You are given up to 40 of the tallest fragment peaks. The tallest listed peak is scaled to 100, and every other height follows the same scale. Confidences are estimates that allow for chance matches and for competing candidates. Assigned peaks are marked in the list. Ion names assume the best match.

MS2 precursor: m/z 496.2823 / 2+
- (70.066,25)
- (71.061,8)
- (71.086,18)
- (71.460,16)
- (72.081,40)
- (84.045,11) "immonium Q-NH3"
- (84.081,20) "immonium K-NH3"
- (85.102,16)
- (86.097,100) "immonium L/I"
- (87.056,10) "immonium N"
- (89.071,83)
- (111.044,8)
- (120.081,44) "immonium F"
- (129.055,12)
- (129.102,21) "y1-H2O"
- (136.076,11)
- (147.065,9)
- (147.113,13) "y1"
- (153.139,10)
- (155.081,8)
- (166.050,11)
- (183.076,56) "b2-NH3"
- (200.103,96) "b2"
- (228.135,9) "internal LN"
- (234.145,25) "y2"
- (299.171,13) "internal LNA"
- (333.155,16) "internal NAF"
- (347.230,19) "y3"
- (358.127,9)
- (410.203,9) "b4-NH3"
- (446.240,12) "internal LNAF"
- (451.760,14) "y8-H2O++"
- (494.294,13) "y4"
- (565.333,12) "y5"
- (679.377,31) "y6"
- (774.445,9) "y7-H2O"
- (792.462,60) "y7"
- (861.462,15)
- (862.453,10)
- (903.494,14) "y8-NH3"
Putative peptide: AQLNAFLSK
Assignment confidence: very strong, 99%
Modifications: none | Formula: C45H74N12O13 | Calculated mass: 990.5498 Da | Mass error: +0.2 ppm | From protein: E3 ubiquitin-protein ligase RNF213 (RNF213, Q63HN8) | Taxon: Homo sapiens | Residues whose order the peaks leave open: A1-Q2

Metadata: Sample source (organism): Homo sapiens. Experimental condition: material: kidney tumour tissue; clinical group: renal cell carcinoma; extract: HLA class I immunopeptides (W6/32 immunoprecipitation); fraction: 3. The experiment did not involve protease digestion of the sample. The mass spectrometer used for acquisition was Q Exactive HF.